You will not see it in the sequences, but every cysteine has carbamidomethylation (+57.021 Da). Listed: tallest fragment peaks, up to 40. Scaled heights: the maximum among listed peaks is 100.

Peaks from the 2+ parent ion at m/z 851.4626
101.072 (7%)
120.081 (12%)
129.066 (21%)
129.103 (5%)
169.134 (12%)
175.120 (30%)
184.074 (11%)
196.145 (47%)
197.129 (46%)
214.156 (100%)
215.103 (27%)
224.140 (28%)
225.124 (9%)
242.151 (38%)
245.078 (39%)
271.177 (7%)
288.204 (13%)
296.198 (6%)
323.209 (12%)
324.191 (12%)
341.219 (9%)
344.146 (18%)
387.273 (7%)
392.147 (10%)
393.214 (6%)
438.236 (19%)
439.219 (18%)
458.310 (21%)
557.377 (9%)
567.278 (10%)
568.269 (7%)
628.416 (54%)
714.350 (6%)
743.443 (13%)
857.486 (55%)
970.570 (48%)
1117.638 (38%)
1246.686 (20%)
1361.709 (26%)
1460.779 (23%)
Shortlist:
1) QIVDEFINDAVAVIR (0.99)
Modifications: none
Molecular formula: C76H124N20O24
Calculated mass: 1700.9097 Da
Error: +0.5 ppm
Explained intensity: 83%
Protein match: Oxidoreductase (NCU09931, F5H9K1)
Position in protein: 353-367
Species: Neurospora crassa
Precursor neutral mass: 1700.911 Da
Stretches of unproven order: Q1-I2
Ions assigned: a1 101.072, imm(F) 120.081, y1 175.120, a2 214.156, internal-VD 215.103, b2-H2O 224.140, b2-NH3 225.124, b2 242.151, internal-DE 245.078, y2-NH3 271.177, y2 288.204, b3-H2O 323.209, b3-NH3 324.191, b3 341.219, internal-VDE 344.146, y3 387.273, internal-DEF 392.147, b4-H2O 438.236, b4-NH3 439.219, y4 458.310, y5 557.377, b5-H2O 567.278, b5-NH3 568.269, y6 628.416, b6-H2O 714.350, y7 743.443, y8 857.486, y9 970.570, y10 1117.638, y11 1246.686, y12 1361.709, y13 1460.779

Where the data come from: The origin of the sample is Neurospora crassa. Sample conditions: strain: FGSC 2489; genotype: wild type; medium: Vogel's salts, pre-grown on 2% sucrose; treatment: D-xylose; dose: 2 mM; time: 2 minute. Enzymatic digestion was performed using trypsin. Instrument = Q Exactive.